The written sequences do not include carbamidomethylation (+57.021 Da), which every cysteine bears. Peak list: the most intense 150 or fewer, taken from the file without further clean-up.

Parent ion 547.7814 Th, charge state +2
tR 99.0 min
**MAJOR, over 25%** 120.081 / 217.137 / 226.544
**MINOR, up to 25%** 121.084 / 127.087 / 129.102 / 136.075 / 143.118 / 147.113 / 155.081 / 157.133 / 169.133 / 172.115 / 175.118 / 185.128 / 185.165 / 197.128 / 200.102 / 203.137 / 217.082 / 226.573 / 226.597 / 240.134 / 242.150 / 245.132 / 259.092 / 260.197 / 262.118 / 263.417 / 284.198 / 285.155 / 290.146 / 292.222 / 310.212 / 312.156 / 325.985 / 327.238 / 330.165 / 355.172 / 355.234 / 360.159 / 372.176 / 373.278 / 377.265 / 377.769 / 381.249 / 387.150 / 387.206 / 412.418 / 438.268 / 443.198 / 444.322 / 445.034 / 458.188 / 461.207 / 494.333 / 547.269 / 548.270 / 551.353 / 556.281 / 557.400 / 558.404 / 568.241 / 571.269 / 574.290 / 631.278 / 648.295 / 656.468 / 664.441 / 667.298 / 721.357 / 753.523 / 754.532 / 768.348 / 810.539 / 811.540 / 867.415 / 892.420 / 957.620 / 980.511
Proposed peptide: MIDTLFNGLA
Estimated confidence: likely, 80%
Also possible: none found
Measured neutral mass: 1093.548 Da
Ion assignments: Imm-F (120.081), Imm-F iso1 (121.084), y_2-H2O (185.128), y_2 (203.137), a_2 (217.137), y_3-H2O (242.150), b_2 (245.132), int. NGL (285.155), int. IDT-H2O (312.156), int. IDT (330.165), b_3 (360.159), b_4-H2O (443.198), b_4 (461.207), b_5-H2O (556.281), b_5 (574.290), b_6 (721.357), b_8 (892.420)

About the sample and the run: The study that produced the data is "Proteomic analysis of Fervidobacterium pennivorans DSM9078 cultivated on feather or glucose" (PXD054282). The sample originates from Fervidobacterium pennivorans DSM 9078. Sample conditions: strain: DSM 9078; genome: CP003260. Proteins were subjected to digestion with trypsin. Acquired on Orbitrap Exploris 480.